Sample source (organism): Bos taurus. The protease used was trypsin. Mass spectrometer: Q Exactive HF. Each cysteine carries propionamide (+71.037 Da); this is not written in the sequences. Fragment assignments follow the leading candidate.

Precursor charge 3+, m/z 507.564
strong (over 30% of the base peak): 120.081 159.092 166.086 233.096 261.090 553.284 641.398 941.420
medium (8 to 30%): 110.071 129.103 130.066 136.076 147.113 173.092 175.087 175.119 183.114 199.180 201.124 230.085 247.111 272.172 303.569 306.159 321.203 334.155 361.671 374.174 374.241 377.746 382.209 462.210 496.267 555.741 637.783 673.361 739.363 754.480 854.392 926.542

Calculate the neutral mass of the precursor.
The calculation (m/z − 1.00728) × 3 returns 1519.670 Da.

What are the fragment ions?
y1+ +R (175.119), y2+ +P (272.172), y4+ +SH (496.267), y5+ +G (553.284), y6+ +W (739.363), y7+ +D (854.392), y8+ +S (941.420), y10++ +FW (637.783), b2+ +VM[Oxidation] (247.111), y6-NH3++ (361.671), y8-H2O++ (462.210), y9-NH3++ (555.741), b2-CH4SO+ (183.114), H immonium (110.071), F immonium (120.081), W immonium (159.092)

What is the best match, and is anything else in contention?
VM[Oxidation]FWSDWGSHPR
Estimated confidence: 99%

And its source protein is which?
Low-density lipoprotein receptor-related protein 2 (LRP2, F1N6H1), residues 1567 to 1578.

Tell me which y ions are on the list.
y1, y2, y4, y5, y6, y7, y8 and y10.

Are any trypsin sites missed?
There are none.